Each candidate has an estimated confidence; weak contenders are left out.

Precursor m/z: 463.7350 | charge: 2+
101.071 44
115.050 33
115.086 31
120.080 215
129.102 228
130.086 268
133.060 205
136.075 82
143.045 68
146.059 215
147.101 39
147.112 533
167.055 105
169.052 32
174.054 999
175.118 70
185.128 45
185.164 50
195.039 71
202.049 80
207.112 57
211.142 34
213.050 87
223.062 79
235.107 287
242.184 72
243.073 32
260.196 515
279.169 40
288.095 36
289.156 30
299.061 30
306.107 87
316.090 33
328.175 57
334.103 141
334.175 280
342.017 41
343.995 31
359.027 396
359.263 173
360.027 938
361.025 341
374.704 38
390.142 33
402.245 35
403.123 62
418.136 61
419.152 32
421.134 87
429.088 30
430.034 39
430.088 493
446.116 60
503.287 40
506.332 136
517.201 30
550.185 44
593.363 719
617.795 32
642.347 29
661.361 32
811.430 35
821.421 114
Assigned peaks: 147.112 -> y1; 260.196 -> y2; 359.263 -> y3; 506.332 -> y4; 593.363 -> y5; 811.430 -> y6; 334.103 -> b2; 421.134 -> b3; 129.102 -> y1-H2O; 130.086 -> y1-NH3; 242.184 -> y2-H2O; 316.090 -> b2-H2O; 403.123 -> b3-H2O; 550.185 -> b4-H2O; 306.107 -> a2; 334.175 -> SFV internal; 120.080 -> immonium F
Top candidate: DW(+31.99)SFVLK, 90%
Calculated monoisotopic mass: 925.4545 Da | Precursor error: +1.0 ppm | Matched intensity: 39% | Backbone bonds with an ion: 6 of 6 | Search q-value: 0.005 | Measured neutral mass: 925.455 Da

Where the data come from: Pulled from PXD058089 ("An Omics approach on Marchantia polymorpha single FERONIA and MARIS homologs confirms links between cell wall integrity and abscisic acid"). The sample originates from Marchantia polymorpha. Recorded for this sample: run type: fraction series; material: thallus with rhizoids; pooled conditions: Tak-1, Tak-2, Mpfer-1, Mpmri-1; extract: strong cation exchange fractionation; fraction: SCX fraction 6. The sample was digested using trypsin. Instrument and fragmentation method: Q Exactive Plus, HCD.